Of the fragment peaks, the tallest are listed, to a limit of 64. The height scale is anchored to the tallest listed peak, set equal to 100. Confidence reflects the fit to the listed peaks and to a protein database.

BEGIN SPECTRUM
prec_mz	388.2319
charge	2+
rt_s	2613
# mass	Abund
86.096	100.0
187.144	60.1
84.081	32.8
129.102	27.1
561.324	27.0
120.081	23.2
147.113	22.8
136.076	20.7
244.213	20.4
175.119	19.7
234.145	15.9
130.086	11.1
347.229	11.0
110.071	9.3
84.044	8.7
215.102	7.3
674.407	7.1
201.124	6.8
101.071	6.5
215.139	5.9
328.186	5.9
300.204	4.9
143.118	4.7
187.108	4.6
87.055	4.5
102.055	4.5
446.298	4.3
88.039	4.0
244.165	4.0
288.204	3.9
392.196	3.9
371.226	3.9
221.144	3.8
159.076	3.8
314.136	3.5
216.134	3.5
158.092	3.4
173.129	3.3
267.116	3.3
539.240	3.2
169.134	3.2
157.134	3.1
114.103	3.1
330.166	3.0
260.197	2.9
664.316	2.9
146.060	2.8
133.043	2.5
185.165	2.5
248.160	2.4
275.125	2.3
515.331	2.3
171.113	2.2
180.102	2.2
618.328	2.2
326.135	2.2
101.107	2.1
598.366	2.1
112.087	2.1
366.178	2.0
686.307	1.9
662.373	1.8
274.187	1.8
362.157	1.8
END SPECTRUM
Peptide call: TLDVLSK (confidence 0.99)
Modifications: none
Molecular formula: C34H62N8O12
Precursor neutral mass: 774.449 Da
Order not fixed by the main ion series: none
Peak assignments:
imm(K-NH3): 84.08
imm(L/I): 86.10
imm(D): 88.04
imm(K): 101.11
y1-H2O: 129.10
y1-NH3: 130.09
y1: 147.11
internal LS-CO: 173.13
internal DV-CO: 187.11
a2: 187.14
internal LS: 201.12
internal DV: 215.10
b2: 215.14
y2-H2O: 216.13
y2: 234.15
internal LDV: 328.19
b3: 330.17
y3: 347.23
y4: 446.30
y5: 561.32
y6: 674.41

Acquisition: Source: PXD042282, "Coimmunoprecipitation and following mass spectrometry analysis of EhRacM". Source species: Entamoeba histolytica HM-1:IMSS. Sample details: strain: HM-1:IMSS; material: trophozoites; genotype: HA-EhRacM overexpression; treatment: DSP crosslinking; medium: BIS medium; extract: anti-HA co-immunoprecipitation eluate. Enzyme used for proteolysis: trypsin. The instrument used was Orbitrap Fusion Lumos.